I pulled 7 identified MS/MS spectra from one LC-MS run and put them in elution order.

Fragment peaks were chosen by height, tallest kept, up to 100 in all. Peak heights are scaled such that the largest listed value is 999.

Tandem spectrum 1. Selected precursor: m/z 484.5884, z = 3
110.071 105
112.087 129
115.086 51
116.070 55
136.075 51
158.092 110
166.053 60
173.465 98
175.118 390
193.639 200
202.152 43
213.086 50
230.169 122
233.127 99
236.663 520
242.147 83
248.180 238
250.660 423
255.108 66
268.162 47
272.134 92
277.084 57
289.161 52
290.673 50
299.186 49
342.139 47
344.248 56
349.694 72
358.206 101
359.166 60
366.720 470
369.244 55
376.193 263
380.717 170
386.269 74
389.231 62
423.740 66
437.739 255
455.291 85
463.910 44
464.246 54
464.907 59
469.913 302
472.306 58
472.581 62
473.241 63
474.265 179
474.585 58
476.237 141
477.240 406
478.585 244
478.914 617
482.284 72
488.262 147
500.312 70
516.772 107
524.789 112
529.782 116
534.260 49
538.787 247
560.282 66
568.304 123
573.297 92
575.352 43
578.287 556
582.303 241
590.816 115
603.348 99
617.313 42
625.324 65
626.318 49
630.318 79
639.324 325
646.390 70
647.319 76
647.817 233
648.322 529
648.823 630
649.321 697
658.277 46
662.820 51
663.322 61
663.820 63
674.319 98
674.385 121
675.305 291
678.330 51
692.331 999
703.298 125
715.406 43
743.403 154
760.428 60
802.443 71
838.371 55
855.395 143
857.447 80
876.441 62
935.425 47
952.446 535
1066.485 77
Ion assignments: {"y1+ +R": 175.118, "y2+ +N": 289.161, "y3+ +S": 376.193, "y4+ +T": 477.240, "y5+ +T": 578.287, "y6+ +N": 692.331, "y7+ +Y": 855.395, "y8+ +P": 952.446, "y9+ +N": 1066.485, "b1+ +[TMT6plex]-R": 386.269, "b1++": 193.639, "b2+ +N": 500.312, "b2++": 250.660, "b3++ +P": 299.186, "b4+ +Y": 760.428, "b4++": 380.717, "b5++ +N": 437.739, "b6++ +T": 488.262, "b7++ +T": 538.787, "b8++ +S": 582.303, "b9++ +N": 639.324, "y1-NH3+": 158.092, "y2-NH3+": 272.134, "y3-NH3+": 359.166, "y5-H2O+": 560.282, "y6-H2O+": 674.319, "y6-NH3+": 675.305, "y7-NH3+": 838.371, "y8-NH3+": 935.425, "b2-NH3++": 242.147, "b3-NH3++": 290.673, "b4-NH3+": 743.403, "b5-NH3+": 857.447, "b7-H2O++": 529.782, "b8-H2O++": 573.297, "b9-H2O++": 630.318, "precursor-H2O+++": 478.585, "precursor-NH3+++": 478.914, "immonium R-NH3": 112.087, "immonium Y": 136.075, "whole tag": 230.169}
Best hit: [TMT6plex]-RNPYNTTSNR
Assignment confidence: 0.99
Mass error: -3.2 ppm; Explained intensity: 53%; Protein: Ribosomal protein l34-like protein (CTHT_0071430, G0SFN0); Taxon: Chaetomium thermophilum

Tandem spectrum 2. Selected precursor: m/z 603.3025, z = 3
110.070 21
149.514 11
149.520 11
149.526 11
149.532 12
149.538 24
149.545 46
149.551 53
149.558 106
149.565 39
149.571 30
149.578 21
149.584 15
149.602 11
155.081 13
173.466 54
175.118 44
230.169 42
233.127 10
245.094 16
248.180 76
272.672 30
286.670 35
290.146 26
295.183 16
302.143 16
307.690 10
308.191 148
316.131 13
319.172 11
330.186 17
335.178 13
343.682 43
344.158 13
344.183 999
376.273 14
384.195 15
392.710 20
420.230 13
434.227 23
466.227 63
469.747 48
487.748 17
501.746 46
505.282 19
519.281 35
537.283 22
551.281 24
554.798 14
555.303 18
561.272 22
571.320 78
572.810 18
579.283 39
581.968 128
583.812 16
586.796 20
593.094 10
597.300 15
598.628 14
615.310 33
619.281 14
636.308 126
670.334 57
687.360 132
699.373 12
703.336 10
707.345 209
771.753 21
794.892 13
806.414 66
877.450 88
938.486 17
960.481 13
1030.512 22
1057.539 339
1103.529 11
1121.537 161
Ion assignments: {"y1+ +R": 175.118, "y3+ +GS": 319.172, "y5+ +PY": 579.283, "y5++": 290.146, "y6+ +G": 636.308, "y7+ +A": 707.345, "y8+ +V": 806.414, "y9+ +A": 877.450, "y11+ +PM[Oxidation]": 1121.537, "y11++": 561.272, "b3++ +[TMT6plex]-RGE": 286.670, "b4+ +D": 687.360, "b4++": 344.183, "b5++ +P": 392.710, "b6++ +M[Oxidation]": 466.227, "b7++ +A": 501.746, "b8++ +V": 551.281, "b9++ +A": 586.796, "b10++ +G": 615.310, "y3-NH3+": 302.143, "y6-NH3+": 619.281, "y10-CH4SO+": 960.481, "y11-CH4SO+": 1057.539, "y11-H2O+": 1103.529, "b3-NH3+": 555.303, "b4-NH3+": 670.334, "b4-H2O++": 335.178, "b5-NH3++": 384.195, "b7-CH4SO+": 938.486, "precursor-CH4SO+++": 581.968, "precursor-H2O+++": 597.300, "GP internal": 155.081, "PM[Oxidation] internal": 245.094, "PM[Oxidation]A internal": 316.131, "whole tag": 230.169}
Best hit: [TMT6plex]-RGEDPM[Oxidation]AVAGPYGSR
Assignment confidence: 0.99
Mass error: -1.6 ppm; Explained intensity: 70%; Protein: Eukaryotic translation initiation factor 3 subunit L (CTHT_0026930, G0S6U7); Taxon: Chaetomium thermophilum

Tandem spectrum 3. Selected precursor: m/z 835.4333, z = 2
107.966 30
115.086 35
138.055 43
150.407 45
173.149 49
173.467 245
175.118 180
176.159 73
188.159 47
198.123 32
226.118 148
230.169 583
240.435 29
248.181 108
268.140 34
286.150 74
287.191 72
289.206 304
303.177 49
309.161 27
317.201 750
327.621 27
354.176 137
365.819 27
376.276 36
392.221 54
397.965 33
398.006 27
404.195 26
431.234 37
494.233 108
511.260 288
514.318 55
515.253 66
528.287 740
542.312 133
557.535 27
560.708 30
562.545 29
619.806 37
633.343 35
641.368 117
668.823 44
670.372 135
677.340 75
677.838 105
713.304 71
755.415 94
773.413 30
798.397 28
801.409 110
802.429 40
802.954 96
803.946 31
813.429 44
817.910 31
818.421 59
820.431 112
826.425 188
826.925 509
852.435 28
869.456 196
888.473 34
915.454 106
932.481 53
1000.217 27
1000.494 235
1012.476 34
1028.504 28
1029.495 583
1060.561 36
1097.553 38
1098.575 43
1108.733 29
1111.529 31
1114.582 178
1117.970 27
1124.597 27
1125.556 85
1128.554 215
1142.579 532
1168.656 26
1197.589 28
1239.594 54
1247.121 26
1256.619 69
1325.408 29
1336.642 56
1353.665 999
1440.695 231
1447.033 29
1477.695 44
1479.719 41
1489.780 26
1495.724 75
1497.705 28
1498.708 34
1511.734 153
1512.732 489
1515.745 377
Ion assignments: {"y1+ +R": 175.118, "y2+ +Q": 303.177, "y3+ +Q": 431.234, "y4+ +P": 528.287, "y5+ +I": 641.368, "y6+ +N": 755.415, "y7+ +N": 869.456, "y8+ +M": 1000.494, "y9+ +Q": 1128.554, "y10+ +Q": 1256.619, "y11+ +P": 1353.665, "y11++": 677.340, "b1+ +[TMT6plex]-S": 317.201, "b3+ +PQ": 542.312, "b4+ +Q": 670.372, "b5+ +M": 801.409, "b6+ +N": 915.454, "b7+ +N": 1029.495, "b8+ +I": 1142.579, "y2-NH3+": 286.150, "y4-NH3+": 511.260, "y7-NH3+": 852.435, "y9-NH3+": 1111.529, "y10-NH3+": 1239.594, "y11-NH3+": 1336.642, "y11-NH3++": 668.823, "b7-NH3+": 1012.476, "b8-NH3+": 1125.556, "a1+": 289.206, "a3+": 514.318, "a5+": 773.413, "a8+": 1114.582, "precursor-H2O++": 826.425, "precursor-NH3++": 826.925, "PQ-CO internal": 198.123, "PQ internal": 226.118, "PQQ internal": 354.176, "PQQMNN internal": 713.304, "whole tag": 230.169, "y11++ 13C": 677.838}
Best hit: [TMT6plex]-SPQQMNNIPQQR
Assignment confidence: 0.99
Mass error: -2.9 ppm; Explained intensity: 69%; Protein: Transcriptional activator HAP2 (CTHT_0003560, G0RZN2); Taxon: Chaetomium thermophilum

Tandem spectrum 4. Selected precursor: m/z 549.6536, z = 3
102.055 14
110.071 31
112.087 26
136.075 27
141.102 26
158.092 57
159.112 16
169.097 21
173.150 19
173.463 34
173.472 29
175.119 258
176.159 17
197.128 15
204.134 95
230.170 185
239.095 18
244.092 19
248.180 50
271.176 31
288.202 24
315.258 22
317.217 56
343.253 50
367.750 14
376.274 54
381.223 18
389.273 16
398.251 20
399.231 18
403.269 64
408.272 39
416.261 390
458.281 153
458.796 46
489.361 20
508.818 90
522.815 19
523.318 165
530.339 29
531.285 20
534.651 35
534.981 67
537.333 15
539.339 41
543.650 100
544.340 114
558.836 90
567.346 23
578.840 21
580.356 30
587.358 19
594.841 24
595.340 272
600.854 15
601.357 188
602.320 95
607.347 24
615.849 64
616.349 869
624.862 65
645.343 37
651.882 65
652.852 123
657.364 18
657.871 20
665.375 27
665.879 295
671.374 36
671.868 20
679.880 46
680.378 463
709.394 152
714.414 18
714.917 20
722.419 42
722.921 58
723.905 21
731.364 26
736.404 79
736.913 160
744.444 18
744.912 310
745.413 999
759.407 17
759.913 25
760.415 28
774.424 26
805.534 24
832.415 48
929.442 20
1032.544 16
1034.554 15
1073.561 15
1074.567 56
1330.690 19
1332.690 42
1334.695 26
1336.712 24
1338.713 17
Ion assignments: {"y1+ +R": 175.119, "y2+ +I": 288.202, "y3+ +Q": 416.261, "y4+ +D": 531.285, "y5+ +A": 602.320, "y6+ +E": 731.364, "y7+ +T": 832.415, "y8++ +K[TMT6plex]": 595.340, "y9++ +D": 652.852, "b1+ +[TMT6plex]-L": 343.253, "b2+ +D": 458.281, "b3++ +K[TMT6plex]": 408.272, "b4++ +T": 458.796, "b5++ +E": 523.318, "b6++ +A": 558.836, "b7++ +D": 616.349, "b8++ +Q": 680.378, "b9++ +I": 736.913, "y1-NH3+": 158.092, "y2-NH3+": 271.176, "y3-H2O+": 398.251, "y3-NH3+": 399.231, "b7-H2O++": 607.347, "b8-H2O++": 671.374, "b8-NH3++": 671.868, "a1+": 315.258, "precursor-H2O+++": 543.650, "DQ internal": 244.092, "immonium E": 102.055, "immonium R-NH3": 112.087, "whole tag": 230.170}
Best hit: [TMT6plex]-LDK[TMT6plex]TEADQIR
Assignment confidence: 0.99
Mass error: -0.9 ppm; Explained intensity: 49%; Protein: Iron-sulfur cluster biogenesis chaperone, mitochondrial (CTHT_0033740, G0S5V3); Taxon: Chaetomium thermophilum

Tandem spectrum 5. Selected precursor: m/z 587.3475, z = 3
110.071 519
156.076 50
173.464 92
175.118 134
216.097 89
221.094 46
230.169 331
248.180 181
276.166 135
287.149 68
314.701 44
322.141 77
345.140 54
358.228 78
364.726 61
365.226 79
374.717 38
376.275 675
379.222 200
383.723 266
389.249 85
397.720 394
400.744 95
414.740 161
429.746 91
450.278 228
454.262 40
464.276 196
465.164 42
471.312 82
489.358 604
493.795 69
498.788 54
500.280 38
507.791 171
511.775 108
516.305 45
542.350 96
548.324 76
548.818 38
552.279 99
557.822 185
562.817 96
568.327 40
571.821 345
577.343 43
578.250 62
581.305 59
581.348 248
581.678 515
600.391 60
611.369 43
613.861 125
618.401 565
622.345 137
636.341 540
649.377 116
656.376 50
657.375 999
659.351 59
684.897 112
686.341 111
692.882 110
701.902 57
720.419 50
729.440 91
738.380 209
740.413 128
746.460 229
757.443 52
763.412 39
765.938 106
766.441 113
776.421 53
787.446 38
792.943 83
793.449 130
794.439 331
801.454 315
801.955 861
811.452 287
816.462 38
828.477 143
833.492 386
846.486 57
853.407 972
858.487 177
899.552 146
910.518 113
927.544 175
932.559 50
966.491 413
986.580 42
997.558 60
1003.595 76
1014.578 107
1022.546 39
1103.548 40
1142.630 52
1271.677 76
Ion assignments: {"y1+ +K[TMT6plex]": 376.275, "y2+ +L": 489.358, "y3+ +E": 618.401, "y4+ +Q": 746.460, "y5+ +S": 833.492, "y6+ +V": 932.559, "y7+ +A": 1003.595, "b3++ +[TMT6plex]-IRE": 314.701, "b4+ +E": 757.443, "b4++": 379.222, "b5+ +A": 828.477, "b5++": 414.740, "b6+ +V": 927.544, "b6++": 464.276, "b7+ +S": 1014.578, "b7++": 507.791, "b8+ +Q": 1142.630, "b8++": 571.821, "b9+ +E": 1271.677, "b9++": 636.341, "b10++ +L": 692.882, "y3-H2O+": 600.391, "y4-NH3+": 729.440, "y4-H2O++": 364.726, "y5-NH3+": 816.462, "y8-H2O++": 557.822, "y9-H2O++": 622.345, "b3-NH3+": 611.369, "b4-NH3+": 740.413, "b5-NH3+": 811.452, "b6-NH3+": 910.518, "b7-NH3+": 997.558, "b7-H2O++": 498.788, "b8-H2O++": 562.817, "a6+": 899.552, "a7+": 986.580, "precursor-H2O+++": 581.348, "precursor-NH3+++": 581.678, "SQ internal": 216.097, "SQE internal": 345.140, "whole tag": 230.169}
Best hit: [TMT6plex]-IREEAVSQELK[TMT6plex]
Assignment confidence: 0.99
Mass error: -2.2 ppm; Explained intensity: 46%; Protein: DUF1640 domain-containing protein (CTHT_0072940, G0SHP9); Taxon: Chaetomium thermophilum

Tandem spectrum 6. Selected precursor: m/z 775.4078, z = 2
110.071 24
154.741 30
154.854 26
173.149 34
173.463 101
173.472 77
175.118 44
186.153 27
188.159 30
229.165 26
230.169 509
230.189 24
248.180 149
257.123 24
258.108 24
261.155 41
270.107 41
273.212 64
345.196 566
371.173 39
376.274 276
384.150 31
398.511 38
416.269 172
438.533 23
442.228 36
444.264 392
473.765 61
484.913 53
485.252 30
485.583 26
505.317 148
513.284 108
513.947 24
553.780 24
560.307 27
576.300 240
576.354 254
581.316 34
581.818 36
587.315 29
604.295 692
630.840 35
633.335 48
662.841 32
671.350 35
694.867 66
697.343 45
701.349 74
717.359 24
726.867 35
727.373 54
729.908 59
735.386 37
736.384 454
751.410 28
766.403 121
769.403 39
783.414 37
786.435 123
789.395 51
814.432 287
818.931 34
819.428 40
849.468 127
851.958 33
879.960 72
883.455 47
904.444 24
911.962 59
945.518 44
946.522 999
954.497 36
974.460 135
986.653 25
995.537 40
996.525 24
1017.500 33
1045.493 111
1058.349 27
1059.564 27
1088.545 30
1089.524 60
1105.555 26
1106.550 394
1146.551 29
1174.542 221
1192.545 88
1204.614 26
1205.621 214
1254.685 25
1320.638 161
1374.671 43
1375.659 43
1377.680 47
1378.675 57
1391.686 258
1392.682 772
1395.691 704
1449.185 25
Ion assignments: {"y1+ +K[TMT6plex]": 376.274, "y2+ +E": 505.317, "y3+ +A": 576.354, "y4+ +C[Carbamidomethyl]": 736.384, "y5+ +I": 849.468, "y6+ +P": 946.522, "y6++": 473.765, "y7+ +C[Carbamidomethyl]": 1106.550, "y7++": 553.780, "y8+ +V": 1205.621, "b1+ +[TMT6plex]-D": 345.196, "b2+ +V": 444.264, "b3+ +C[Carbamidomethyl]": 604.295, "b4+ +P": 701.349, "b5+ +I": 814.432, "b6+ +C[Carbamidomethyl]": 974.460, "b7+ +A": 1045.493, "b8+ +E": 1174.542, "y7-H2O+": 1088.545, "y7-NH3+": 1089.524, "a2+": 416.269, "a3+": 576.300, "a5+": 786.435, "a7+": 1017.500, "a8+": 1146.551, "precursor-H2O++": 766.403, "C[Carbamidomethyl]PI internal": 371.173, "whole tag": 230.169}
Best hit: [TMT6plex]-DVC[Carbamidomethyl]PIC[Carbamidomethyl]AEK[TMT6plex]
Assignment confidence: 0.99
Mass error: -2.3 ppm; Explained intensity: 59%; Protein: Ring finger-like protein (CTHT_0041320, G0SA81); Taxon: Chaetomium thermophilum

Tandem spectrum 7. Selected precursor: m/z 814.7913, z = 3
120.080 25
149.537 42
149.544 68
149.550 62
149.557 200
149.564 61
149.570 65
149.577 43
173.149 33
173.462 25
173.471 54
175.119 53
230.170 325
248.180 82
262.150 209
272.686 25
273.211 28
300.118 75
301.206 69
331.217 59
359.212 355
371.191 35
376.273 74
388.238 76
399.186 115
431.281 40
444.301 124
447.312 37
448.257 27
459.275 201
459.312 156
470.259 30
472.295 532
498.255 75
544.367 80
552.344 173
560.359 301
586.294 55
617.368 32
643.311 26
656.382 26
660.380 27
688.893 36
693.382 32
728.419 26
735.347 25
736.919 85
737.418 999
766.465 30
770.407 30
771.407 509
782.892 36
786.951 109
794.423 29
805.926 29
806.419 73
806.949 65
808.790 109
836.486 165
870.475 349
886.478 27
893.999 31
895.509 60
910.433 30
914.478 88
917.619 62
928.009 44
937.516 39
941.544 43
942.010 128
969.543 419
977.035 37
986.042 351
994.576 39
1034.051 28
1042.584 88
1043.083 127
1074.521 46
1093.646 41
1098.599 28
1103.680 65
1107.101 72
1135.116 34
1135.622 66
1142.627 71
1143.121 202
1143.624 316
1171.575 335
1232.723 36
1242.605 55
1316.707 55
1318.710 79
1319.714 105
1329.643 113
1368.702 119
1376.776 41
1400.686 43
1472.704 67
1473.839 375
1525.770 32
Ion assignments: {"y1+ +K[TMT6plex]": 376.273, "y3+ +PS": 560.359, "y4+ +K[TMT6plex]": 917.619, "y4++": 459.312, "y6+ +GE": 1103.680, "y6++": 552.344, "y7+ +E": 1232.723, "y8++ +S": 660.380, "y9+ +G": 1376.776, "y9++": 688.893, "y10+ +P": 1473.839, "y10++": 737.418, "y11++ +V": 786.951, "y12++ +V": 836.486, "y13++ +D": 893.999, "y14++ +S": 937.516, "y15++ +P": 986.042, "y16++ +L": 1042.584, "b1+ +[TMT6plex]-E": 359.212, "b2+ +L": 472.295, "b4+ +PS": 656.382, "b5+ +D": 771.407, "b6+ +V": 870.475, "b7+ +V": 969.543, "b14++": 942.010, "b16++ +PS": 1034.051, "y10-H2O++": 728.419, "y15-H2O++": 977.035, "a1+": 331.217, "a2+": 444.301, "a7+": 941.544, "precursor-H2O+++": 808.790, "PSD internal": 300.118, "PSDV internal": 399.186, "PSDVV internal": 498.255, "whole tag": 230.170, "y16++ 13C": 1043.083}
Best hit: [TMT6plex]-ELPSDVVPGSEGEK[TMT6plex]PSK[TMT6plex]
Assignment confidence: 0.99
Mass error: -4.1 ppm; Explained intensity: 60%; Protein: Nitrilase-like protein (CTHT_0015530, G0S207); Taxon: Chaetomium thermophilum

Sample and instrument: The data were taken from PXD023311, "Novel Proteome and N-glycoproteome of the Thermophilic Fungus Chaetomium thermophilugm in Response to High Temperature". The sample derives from Thermochaetoides thermophila. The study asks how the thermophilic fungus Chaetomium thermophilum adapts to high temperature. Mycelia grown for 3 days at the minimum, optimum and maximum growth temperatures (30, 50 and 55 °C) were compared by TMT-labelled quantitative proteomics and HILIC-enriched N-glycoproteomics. Recorded for this sample: strain: CGMCC 3.17990; material: mycelium; medium: CCM medium; time: 3 days growth; temperature: 30, 50 and 55 °C mixed in one TMT set; fraction: 12. Enzyme used for proteolysis: trypsin. The instrument was Q Exactive Plus, and the fragmentation method was HCD.